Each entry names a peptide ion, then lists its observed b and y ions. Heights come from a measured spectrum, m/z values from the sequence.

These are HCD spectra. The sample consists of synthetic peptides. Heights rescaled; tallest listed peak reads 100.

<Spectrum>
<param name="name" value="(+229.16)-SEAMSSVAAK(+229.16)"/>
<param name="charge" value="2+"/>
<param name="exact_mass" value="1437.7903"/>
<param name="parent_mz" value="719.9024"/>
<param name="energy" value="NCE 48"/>
<masses>317.202 376.276 446.245 447.313 517.282 518.350 617.418 648.322 704.450 735.354 791.482 822.386 921.455 992.492</masses>
<heights>39 40 100 27 71 26 6 35 6 30 6 28 8 5</heights>
<label>"b1" "y1" "b2" "y2" "b3" "y3" "y4" "b4" "y5" "b5" "y6" "b6" "b7" "b8"</label>
</Spectrum>

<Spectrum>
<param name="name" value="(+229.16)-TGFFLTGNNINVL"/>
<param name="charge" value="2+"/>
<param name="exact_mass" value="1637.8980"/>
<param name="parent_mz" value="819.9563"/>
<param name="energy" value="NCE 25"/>
<masses>231.170 331.218 345.213 535.308 682.376 795.460 896.508 953.529 1067.572 1181.615 1294.699 1408.742</masses>
<heights>21 4 14 21 57 100 71 21 32 71 64 25</heights>
<label>"y2" "b1" "y3" "b3" "b4" "b5" "b6" "b7" "b8" "b9" "b10" "b11"</label>
</Spectrum>

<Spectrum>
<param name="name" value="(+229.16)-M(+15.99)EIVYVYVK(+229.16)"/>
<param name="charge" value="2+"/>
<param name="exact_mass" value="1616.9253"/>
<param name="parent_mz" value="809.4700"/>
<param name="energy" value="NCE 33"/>
<masses>376.276 377.206 475.344 506.248 619.332 638.407 718.401 737.476 881.464 900.539 980.532 999.608 1112.692 1143.596 1241.734</masses>
<heights>100 14 41 23 26 77 25 38 23 63 19 42 20 10 15</heights>
<label>"y1" "b1" "y2" "b2" "b3" "y3" "b4" "y4" "b5" "y5" "b6" "y6" "y7" "b7" "y8"</label>
</Spectrum>

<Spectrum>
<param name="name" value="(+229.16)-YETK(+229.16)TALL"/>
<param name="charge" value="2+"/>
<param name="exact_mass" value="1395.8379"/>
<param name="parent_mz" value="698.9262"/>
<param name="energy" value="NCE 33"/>
<masses>245.186 393.234 490.794 522.276 541.318 576.837 623.324 633.379 774.529 875.576 1004.619</masses>
<heights>2 12 14 16 23 84 5 100 4 10 10</heights>
<label>"y2" "b1" "b4^2" "b2" "b5^2" "b6^2" "b3" "b7^2" "y5" "y6" "y7"</label>
</Spectrum>

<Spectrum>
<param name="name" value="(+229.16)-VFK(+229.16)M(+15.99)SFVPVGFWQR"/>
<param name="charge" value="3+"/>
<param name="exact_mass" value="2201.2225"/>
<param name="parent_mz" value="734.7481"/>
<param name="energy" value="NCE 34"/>
<masses>175.119 303.178 329.239 417.286 445.238 476.307 489.257 490.804 534.320 607.854 636.325 657.388 693.347 705.915 755.449 783.960 792.415 857.494 889.468 937.503 988.536 1014.563 1135.605 1222.637 1313.769</masses>
<heights>29 3 29 17 17 9 3 6 17 60 3 94 20 3 11 14 6 14 100 9 11 3 9 6 3</heights>
<label>"y1" "y2" "b1" "b3^2" "y7^2" "b2" "y3" "b4^2" "b5^2" "b6^2" "y4" "b7^2" "y5" "b8^2" "b9^2" "b10^2" "y6" "b11^2" "y7" "y13^2" "y8" "b13^2" "y9" "y10" "b7"</label>
</Spectrum>

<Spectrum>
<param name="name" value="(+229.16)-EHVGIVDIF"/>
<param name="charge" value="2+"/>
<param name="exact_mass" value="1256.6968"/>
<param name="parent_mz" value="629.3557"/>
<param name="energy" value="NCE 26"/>
<masses>166.086 279.170 326.684 383.226 432.761 490.274 496.272 546.816 595.340 652.362 765.446 864.514 979.541</masses>
<heights>1 2 3 9 7 100 3 19 3 3 7 5 10</heights>
<label>"y1" "y2" "b4^2" "b5^2" "b6^2" "b7^2" "b2" "b8^2" "b3" "b4" "b5" "b6" "b7"</label>
</Spectrum>

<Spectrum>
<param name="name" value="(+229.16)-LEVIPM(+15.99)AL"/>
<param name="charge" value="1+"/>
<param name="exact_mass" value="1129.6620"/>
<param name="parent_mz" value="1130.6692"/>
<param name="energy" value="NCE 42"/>
<masses>343.254 447.227 472.297 571.365 684.449</masses>
<heights>19 1 100 25 4</heights>
<label>"b1" "y4" "b2" "b3" "b4"</label>
</Spectrum>

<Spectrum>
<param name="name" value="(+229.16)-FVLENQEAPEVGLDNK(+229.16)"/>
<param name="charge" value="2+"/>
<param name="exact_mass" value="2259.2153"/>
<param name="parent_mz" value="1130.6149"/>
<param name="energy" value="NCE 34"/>
<masses>376.276 377.239 476.307 490.319 589.391 605.346 718.430 775.451 832.477 874.520 960.535 1089.578 1100.615 1160.615 1171.652 1300.695 1386.710 1485.779 1542.800</masses>
<heights>23 55 69 100 38 21 63 49 23 24 31 61 98 68 37 16 16 12 15</heights>
<label>"y1" "b1" "b2" "y2" "b3" "y3" "y4" "y5" "b5" "y6" "b6" "b7" "y8" "b8" "y9" "y10" "b10" "b11" "y12"</label>
</Spectrum>

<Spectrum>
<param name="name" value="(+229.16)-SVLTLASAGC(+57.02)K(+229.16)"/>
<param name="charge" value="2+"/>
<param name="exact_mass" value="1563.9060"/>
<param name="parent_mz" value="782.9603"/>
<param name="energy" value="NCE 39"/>
<masses>317.202 376.276 416.271 529.355 536.306 593.328 630.402 664.365 743.486 751.397 814.524 822.434 901.556 935.518 972.593 1029.614 1036.566 1149.650 1189.645 1248.718</masses>
<heights>88 35 100 71 20 48 68 30 36 51 33 50 16 27 5 4 29 19 2 7</heights>
<label>"b1" "y1" "b2" "b3" "y2" "y3" "b4" "y4" "b5" "y5" "b6" "y6" "b7" "y7" "b8" "b9" "y8" "y9" "b10" "y10"</label>
</Spectrum>